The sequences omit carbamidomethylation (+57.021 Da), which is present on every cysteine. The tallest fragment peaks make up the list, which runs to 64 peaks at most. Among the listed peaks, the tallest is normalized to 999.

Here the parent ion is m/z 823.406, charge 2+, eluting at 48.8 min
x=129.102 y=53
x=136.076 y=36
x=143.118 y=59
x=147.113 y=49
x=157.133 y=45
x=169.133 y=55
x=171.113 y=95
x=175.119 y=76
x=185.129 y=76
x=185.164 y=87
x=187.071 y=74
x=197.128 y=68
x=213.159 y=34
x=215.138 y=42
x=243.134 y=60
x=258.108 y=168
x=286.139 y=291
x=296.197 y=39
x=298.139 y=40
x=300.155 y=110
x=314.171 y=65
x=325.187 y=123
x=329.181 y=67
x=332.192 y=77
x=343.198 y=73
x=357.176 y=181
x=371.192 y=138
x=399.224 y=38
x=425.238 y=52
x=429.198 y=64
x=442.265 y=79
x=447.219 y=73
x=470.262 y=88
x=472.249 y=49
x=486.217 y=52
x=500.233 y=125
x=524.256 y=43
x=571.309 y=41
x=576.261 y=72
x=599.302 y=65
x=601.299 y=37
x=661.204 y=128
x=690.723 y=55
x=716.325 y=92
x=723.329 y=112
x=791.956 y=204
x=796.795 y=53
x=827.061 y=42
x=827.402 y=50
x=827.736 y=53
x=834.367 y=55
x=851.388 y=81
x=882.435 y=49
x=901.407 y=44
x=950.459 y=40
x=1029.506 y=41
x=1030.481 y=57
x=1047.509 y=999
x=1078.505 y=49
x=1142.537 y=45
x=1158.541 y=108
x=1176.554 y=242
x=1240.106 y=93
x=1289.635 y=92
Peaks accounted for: {"147.11": "y1+", "332.19": "y3+", "447.22": "y4+", "576.26": "y5+", "723.33": "y6+", "851.39": "y7+", "950.46": "y8+", "1047.51": "y9+", "524.26": "y9++", "1176.55": "y10+", "1289.64": "y11+", "171.11": "b2+", "286.14": "b3+", "357.18": "b4+", "470.26": "b5+", "599.30": "b6+", "129.10": "y1-H2O+", "834.37": "y7-NH3+", "1029.51": "y9-H2O+", "1030.48": "y9-NH3+", "1158.54": "y10-H2O+", "143.12": "a2+", "329.18": "a4+", "442.27": "a5+", "571.31": "a6+", "157.13": "AL-CO internal", "169.13": "PV-CO internal", "185.13": "AL internal", "187.07": "AD internal", "197.13": "PV internal", "215.14": "LE-CO internal", "243.13": "LE internal", "258.11": "ADA internal", "300.16": "DAL internal", "314.17": "ALE internal", "325.19": "PVQ internal", "371.19": "ADAL internal", "429.20": "DALE internal", "601.30": "PVQFE internal", "716.33": "PVQFED internal"}
Interpretation: VADALEPVQFEDGQK, probability 0.99
Modifications: none | Molecular formula: C72H112N18O26 | Calculated monoisotopic mass: 1644.7995 Da | Intensity explained: 74% | Backbone bonds with an ion: 12 of 14 | Protein: cAMP-dependent protein kinase type I-alpha regulatory subunit (PRKAR1A, P10644) | Location: 267-281 | Taxon: Homo sapiens | Precursor neutral mass: 1644.797 Da

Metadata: The biological material was derived from Homo sapiens. Fragmentation was carried out by HCD.